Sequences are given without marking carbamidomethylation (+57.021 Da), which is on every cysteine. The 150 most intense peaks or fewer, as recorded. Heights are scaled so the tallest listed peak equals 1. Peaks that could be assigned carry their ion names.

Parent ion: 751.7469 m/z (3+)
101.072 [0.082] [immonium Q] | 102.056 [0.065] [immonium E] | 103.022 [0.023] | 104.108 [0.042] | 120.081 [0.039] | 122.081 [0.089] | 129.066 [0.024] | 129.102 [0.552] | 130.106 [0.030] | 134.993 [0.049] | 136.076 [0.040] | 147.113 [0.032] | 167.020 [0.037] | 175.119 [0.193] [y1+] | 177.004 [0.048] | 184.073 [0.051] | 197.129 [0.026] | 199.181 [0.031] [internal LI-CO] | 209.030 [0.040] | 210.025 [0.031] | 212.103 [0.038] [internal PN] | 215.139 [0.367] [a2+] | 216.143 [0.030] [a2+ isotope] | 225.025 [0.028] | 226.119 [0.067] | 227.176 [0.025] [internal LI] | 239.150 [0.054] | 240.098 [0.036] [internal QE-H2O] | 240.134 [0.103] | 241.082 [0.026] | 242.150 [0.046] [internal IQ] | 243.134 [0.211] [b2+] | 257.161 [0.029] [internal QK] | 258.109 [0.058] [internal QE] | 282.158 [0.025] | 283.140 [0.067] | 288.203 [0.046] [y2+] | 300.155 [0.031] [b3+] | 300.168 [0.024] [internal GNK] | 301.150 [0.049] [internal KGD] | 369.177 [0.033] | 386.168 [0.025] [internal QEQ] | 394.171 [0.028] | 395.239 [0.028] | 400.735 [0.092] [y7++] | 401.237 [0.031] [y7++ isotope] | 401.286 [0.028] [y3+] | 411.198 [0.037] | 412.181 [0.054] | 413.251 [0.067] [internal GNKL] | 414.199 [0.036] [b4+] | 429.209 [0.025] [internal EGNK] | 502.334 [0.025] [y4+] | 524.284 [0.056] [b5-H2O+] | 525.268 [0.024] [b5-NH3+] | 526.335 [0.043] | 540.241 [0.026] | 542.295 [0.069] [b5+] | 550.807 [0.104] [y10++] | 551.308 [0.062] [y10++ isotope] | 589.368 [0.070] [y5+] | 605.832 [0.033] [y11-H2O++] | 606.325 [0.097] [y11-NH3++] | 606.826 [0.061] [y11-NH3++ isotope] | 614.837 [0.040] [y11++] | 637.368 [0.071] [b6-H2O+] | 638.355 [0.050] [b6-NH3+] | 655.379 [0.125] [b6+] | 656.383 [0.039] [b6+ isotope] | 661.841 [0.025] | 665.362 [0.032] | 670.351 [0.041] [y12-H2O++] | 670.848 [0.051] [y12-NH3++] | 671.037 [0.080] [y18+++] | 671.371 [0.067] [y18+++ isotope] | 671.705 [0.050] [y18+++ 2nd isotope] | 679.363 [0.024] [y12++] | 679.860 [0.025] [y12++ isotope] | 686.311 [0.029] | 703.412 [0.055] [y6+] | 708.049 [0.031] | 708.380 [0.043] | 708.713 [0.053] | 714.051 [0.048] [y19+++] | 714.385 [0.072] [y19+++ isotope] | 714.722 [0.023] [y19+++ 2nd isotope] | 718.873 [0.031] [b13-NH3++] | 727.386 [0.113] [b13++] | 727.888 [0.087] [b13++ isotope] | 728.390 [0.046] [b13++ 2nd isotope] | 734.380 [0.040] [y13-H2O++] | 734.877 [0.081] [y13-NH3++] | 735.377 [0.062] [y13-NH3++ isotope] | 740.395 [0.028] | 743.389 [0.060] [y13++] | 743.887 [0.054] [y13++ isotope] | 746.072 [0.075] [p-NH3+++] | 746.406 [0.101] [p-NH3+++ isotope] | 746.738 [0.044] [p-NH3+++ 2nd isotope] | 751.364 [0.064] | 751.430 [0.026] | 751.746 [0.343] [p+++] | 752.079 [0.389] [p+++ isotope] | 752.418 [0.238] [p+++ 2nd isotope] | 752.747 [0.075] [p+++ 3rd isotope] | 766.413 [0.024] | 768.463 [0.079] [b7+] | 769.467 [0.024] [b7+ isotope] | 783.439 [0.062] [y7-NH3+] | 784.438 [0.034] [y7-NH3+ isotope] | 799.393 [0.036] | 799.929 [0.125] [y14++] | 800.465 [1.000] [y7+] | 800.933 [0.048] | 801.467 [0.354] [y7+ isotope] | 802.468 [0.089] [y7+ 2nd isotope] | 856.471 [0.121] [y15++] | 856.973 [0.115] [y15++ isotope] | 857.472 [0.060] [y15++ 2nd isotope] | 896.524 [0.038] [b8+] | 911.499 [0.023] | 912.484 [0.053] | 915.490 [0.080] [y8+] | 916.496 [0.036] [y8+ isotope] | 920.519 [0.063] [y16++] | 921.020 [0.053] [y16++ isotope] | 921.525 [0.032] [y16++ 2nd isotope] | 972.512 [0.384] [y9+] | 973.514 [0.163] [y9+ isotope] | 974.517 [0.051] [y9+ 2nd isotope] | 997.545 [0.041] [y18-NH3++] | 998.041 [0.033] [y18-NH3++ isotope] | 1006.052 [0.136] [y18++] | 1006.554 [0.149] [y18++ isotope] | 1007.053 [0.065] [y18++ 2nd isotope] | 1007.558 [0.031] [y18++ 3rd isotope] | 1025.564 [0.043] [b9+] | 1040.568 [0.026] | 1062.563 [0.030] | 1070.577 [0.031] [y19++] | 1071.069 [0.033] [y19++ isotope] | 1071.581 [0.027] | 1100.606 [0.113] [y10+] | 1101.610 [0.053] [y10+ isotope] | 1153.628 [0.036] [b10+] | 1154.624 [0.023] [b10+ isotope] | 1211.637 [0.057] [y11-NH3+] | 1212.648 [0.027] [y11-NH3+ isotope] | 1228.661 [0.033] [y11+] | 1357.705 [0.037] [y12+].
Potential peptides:
#1 LEGNKLIQEQKGDPNSTIIR - secure
Formula: C96H165N29O33 | Backbone bonds with an ion: 19 of 19 | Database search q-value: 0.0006 | Order not fixed by the main ion series: none

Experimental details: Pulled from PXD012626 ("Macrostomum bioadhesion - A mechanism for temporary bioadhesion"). Sample species: Macrostomum lignano. Sample conditions: strain: DV1. The sample was digested using trypsin. Data were collected with HCD fragmentation on Q Exactive.